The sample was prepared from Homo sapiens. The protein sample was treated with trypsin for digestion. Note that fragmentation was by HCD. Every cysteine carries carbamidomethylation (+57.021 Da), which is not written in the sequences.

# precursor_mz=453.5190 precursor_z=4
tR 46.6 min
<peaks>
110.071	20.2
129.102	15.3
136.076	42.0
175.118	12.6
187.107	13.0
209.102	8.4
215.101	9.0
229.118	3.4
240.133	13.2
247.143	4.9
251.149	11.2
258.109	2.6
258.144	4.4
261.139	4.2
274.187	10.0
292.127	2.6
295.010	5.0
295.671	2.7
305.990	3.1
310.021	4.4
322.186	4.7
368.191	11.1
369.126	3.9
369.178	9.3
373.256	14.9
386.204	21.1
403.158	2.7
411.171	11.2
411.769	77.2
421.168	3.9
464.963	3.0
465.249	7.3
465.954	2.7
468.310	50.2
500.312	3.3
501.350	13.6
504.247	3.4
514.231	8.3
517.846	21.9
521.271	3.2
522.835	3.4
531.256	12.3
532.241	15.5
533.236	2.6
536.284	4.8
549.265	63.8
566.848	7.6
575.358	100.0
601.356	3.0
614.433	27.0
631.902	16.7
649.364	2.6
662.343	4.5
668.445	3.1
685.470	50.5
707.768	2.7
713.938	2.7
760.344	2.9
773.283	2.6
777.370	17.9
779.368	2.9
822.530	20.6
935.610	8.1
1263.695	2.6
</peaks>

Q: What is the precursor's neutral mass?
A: First m/z − 1.00728, then × 4: 1810.047 Da.

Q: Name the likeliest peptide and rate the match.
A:
1. KEQYLDVLHALKVVR - 0.99

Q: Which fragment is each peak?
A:
175.118  y1
274.187  y2
373.256  y3
501.350  y4
614.433  y5
685.470  y6
822.530  y7
411.769  y7^2
935.610  y8
468.310  y8^2
517.846  y9^2
575.358  y10^2
631.902  y11^2
258.144  b2
386.204  b3
549.265  b4
662.343  b5
777.370  b6
668.445  y6-17
566.848  y10-17^2
240.133  b2-18
368.191  b3-18
369.178  b3-17
531.256  b4-18
532.241  b4-17
760.344  b6-17
521.271  a4
187.107  int DV-28
209.102  int HA
215.101  int DV
229.118  int LD
251.149  int LH
258.109  int EQ
292.127  int QY
322.186  int LHA
403.158  int EQY-18
421.168  int EQY
110.071  imm. H
136.076  imm. Y

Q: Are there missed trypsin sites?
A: Count: 2. Location: after K1 and K12.

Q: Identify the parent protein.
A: TBC1 domain family member 7 (TBC1D7, Q9P0N9), residues 82 to 96.

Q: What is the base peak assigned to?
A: Peak m/z 575.358 -> y10^2: the last 10 residues (DVLHALKVVR), charge 2+.

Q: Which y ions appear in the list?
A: y1, y2, y3, y4, y5, y6, y7, y8, y9, y10 and y11.